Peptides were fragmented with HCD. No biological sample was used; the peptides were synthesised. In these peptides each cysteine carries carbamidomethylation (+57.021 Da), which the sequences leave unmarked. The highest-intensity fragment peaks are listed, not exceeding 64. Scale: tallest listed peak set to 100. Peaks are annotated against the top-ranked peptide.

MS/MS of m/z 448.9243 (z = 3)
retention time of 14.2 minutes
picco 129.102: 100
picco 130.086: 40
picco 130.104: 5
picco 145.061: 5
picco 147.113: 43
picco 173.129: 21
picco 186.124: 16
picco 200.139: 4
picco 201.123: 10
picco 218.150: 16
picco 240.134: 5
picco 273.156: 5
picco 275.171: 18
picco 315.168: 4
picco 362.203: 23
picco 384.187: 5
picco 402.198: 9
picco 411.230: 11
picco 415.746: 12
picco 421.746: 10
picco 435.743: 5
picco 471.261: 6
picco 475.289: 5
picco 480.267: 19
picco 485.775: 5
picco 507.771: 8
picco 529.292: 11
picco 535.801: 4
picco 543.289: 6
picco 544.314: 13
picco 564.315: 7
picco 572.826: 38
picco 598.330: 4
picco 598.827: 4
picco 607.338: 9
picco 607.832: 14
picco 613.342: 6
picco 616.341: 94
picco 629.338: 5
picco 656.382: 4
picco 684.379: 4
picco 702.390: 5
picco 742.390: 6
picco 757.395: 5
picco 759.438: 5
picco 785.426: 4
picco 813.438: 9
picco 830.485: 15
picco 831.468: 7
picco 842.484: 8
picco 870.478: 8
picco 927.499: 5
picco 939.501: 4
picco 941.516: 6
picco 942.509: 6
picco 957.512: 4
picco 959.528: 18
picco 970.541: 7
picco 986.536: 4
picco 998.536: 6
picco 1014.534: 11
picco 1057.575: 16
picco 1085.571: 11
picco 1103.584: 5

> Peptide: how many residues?
Peptide length = 13 residues.

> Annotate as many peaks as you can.
147.113 (y1 +K); 218.150 (y2 +A); 275.171 (y3 +G); 362.203 (y4 +S); 475.289 (y5 +L); 830.485 (y8 +ARQ); 415.746 (y8²⁺); 959.528 (y9 +E); 480.267 (y9²⁺); 544.314 (y10²⁺ +K); 572.826 (y11²⁺ +G); 616.341 (y12²⁺ +S); 411.230 (y12³⁺); 201.123 (b2 +IS); 870.478 (b8); 435.743 (b8²⁺); 535.801 (b10²⁺ +LS); 564.315 (b11²⁺ +G); 129.102 (y1-H2O); 130.086 (y1-NH3); 200.139 (y2-H2O); 941.516 (y9-H2O); 942.509 (y9-NH3); 471.261 (y9-H2O²⁺); 607.338 (y12-H2O²⁺); 607.832 (y12-NH3²⁺); 240.134 (b3-H2O); 173.129 (a2); 842.484 (a8); 145.061 (int(SG)); 186.124 (int(GK)); 273.156 (int(SGK)); 315.168 (int(GKE)); 402.198 (int(SGKE)); 130.104 (y1-H2O 13C)

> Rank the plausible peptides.
ISGKEARQLSGAK - confident, 99%